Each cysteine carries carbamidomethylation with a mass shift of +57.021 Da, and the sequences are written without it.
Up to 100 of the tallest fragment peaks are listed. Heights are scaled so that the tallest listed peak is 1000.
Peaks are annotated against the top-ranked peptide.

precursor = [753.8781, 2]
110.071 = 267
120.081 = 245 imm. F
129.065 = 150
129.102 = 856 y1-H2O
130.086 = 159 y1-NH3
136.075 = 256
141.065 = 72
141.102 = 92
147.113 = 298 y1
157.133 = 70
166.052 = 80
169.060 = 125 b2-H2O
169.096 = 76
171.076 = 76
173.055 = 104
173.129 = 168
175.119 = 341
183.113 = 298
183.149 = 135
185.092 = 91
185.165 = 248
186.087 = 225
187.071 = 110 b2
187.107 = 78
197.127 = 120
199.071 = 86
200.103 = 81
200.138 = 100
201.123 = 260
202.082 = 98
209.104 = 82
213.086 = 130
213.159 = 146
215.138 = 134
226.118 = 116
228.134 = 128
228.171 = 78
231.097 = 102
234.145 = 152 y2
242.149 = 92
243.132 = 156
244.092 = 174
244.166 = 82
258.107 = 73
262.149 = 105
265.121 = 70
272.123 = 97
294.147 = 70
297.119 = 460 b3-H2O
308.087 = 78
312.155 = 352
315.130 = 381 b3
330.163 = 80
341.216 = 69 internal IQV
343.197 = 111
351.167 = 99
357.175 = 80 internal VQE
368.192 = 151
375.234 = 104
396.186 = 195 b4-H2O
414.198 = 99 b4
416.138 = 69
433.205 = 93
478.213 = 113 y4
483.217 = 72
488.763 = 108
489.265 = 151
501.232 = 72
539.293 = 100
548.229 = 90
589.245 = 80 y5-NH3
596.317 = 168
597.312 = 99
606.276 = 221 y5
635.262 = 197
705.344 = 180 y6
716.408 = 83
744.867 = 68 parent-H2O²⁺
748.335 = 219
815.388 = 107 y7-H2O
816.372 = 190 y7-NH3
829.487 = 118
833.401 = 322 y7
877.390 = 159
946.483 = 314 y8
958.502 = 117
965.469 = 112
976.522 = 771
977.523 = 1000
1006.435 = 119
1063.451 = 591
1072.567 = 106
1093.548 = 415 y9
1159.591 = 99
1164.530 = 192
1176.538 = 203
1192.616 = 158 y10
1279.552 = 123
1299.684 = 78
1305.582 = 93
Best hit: EGQVFIQVQEDSK [99%]
Modified residues: none | Chemical formula: C65H103N17O24 | Precursor mass error: +3.6 ppm | Cleavages seen: 10 of 12 | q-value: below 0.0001 | Measured neutral mass: 1505.742 Da | Order taken from the database: E1-G2, E10-D11
Another precursor seems to contribute: VTELGEELSDEER, 2+, precursor 753.35. Ions: 175.119 (y1); 201.123 (b2); 330.163 (b3); 433.205 (y3); 548.229 (y4); 635.262 (y5); 877.390 (y7); 1006.435 (y8); 1063.451 (y9); 1176.538 (y10); 1305.582 (y11)

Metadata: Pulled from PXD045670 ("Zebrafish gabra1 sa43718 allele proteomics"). Sample from Danio rerio. The protein sample was treated with trypsin for digestion. Measured on Q Exactive.